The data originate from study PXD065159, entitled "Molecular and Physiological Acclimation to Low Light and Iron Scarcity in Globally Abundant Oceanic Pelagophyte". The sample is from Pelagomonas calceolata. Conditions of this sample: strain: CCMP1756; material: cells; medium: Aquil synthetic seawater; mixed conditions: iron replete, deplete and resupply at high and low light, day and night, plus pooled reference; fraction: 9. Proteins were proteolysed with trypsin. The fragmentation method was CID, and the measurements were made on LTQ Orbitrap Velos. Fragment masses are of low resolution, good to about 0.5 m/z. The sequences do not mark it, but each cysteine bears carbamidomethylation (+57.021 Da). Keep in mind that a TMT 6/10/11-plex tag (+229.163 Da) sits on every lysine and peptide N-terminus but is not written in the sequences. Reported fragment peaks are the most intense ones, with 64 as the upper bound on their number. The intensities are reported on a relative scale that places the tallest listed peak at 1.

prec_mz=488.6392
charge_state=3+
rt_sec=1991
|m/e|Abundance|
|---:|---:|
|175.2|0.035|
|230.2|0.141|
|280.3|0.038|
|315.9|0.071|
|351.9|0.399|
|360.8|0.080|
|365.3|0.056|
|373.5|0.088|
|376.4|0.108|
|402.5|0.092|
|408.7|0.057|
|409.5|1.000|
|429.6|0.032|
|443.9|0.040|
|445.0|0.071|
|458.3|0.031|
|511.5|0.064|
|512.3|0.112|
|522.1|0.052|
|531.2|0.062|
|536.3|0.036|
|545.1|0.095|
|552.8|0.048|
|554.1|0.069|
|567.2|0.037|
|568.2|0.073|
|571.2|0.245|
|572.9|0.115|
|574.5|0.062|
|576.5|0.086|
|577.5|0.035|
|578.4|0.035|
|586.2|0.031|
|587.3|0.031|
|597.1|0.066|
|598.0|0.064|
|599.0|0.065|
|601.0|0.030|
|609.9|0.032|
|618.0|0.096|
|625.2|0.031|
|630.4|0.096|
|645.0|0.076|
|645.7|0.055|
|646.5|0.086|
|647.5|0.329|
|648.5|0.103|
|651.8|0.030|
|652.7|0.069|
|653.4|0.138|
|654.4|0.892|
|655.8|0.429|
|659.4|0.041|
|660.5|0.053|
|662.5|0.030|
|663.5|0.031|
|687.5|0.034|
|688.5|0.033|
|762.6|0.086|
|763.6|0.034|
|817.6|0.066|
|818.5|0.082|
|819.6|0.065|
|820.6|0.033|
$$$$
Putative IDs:
* KDDASLK: 90%
Mods: only the fixed ones
Molecular formula: C56[13C]12H117N12[15N]3O19
Calculated monoisotopic mass: 1462.8964 Da
Precursor mass error: -0.4 ppm
Backbone bonds with an ion: 4 of 6
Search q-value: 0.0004
Ions assigned: b2++ 351.9, y1 376.4, b3++ 409.5, b6++ 545.1, y3 576.5, y3 isotope 577.5, y4-NH3 630.4, y4 647.5, y4 isotope 648.5, y5 762.6, y5 isotope 763.6, b3 817.6